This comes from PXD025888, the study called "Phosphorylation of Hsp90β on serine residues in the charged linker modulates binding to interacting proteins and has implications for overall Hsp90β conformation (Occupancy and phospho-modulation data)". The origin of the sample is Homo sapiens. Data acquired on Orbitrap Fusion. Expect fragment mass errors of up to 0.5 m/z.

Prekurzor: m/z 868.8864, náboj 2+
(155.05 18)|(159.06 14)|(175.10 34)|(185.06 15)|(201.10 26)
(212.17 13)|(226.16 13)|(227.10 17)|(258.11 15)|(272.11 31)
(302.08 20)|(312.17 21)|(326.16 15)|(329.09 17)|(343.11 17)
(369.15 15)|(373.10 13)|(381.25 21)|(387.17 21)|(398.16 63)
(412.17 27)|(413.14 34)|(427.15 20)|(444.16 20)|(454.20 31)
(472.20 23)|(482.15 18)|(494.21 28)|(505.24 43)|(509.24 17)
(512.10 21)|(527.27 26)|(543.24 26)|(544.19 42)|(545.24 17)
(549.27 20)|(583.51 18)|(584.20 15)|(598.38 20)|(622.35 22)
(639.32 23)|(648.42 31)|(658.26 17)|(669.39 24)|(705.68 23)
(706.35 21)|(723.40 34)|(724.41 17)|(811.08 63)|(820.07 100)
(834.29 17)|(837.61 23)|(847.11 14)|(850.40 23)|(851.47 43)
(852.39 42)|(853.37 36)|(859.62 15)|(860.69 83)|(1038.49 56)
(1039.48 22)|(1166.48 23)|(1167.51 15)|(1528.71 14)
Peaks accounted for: 820.07 = parent-H3PO4^2+ | 860.69 = parent-NH3^2+ | 1038.49 = y8-H3PO4 | 175.10 = y1 | 723.40 = y6-H3PO4 | 648.42 = y11-H3PO4^2+ | 494.21 = y4-H3PO4 | 201.10 = a2 | 1166.48 = y10-H3PO4 | 1039.48 = y8-H3PO4 13C | 622.35 = y5-H3PO4 | 381.25 = y3-H3PO4 | 312.17 = y2 | 512.10 = b5-H2O | 724.41 = y6-H3PO4 13C | 1167.51 = y10-H3PO4 13C | 326.16 = b3-H2O | 159.06 = W immonium
Putative IDs: {"EVDEGAWETKIS(ph)HR": "98%"}
Error: +0.9 ppm | Bond coverage: 2 of 13 | Taxon: Homo sapiens | Neutral mass: 1735.758 Da